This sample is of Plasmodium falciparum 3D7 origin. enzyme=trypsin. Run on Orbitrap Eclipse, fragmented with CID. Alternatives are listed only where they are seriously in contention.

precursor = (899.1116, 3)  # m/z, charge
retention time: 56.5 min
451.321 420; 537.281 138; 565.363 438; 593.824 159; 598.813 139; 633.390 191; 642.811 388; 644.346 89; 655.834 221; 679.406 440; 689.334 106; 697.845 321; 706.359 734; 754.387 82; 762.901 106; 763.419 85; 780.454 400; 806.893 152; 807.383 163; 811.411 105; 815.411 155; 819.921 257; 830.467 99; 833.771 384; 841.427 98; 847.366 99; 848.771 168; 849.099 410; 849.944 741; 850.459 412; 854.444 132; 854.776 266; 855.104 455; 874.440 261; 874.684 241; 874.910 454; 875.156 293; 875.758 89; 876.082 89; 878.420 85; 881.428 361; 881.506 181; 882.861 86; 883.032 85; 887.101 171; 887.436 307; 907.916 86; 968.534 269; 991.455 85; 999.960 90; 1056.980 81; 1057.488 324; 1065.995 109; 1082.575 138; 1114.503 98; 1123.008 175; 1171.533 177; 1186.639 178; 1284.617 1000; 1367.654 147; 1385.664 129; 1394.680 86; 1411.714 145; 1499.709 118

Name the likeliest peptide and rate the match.
[TMTpro]-TNIS[Phospho]QENITNNNSTTNNK[TMTpro] - 95%

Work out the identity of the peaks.
y1 451.321, y2 565.363, y3 679.406, y4 780.454, y5 881.506, y6 968.534, y7 1082.575, y8(2+) 598.813, y9(2+) 655.834, y10 1411.714, y10(2+) 706.359, y11(2+) 762.901, y12(2+) 819.921, b3 633.390, b6 1057.488, b7 1171.533, b8 1284.617, b9 1385.664, b10 1499.709, y10-17 1394.680, y10-17(2+) 697.845, y11-17(2+) 754.387, y12-17(2+) 811.411, b5-98 830.467, b8-98 1186.639, b9-18 1367.654

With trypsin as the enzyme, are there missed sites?
None were missed.

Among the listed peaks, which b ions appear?
b3, b6, b7, b8, b9 and b10.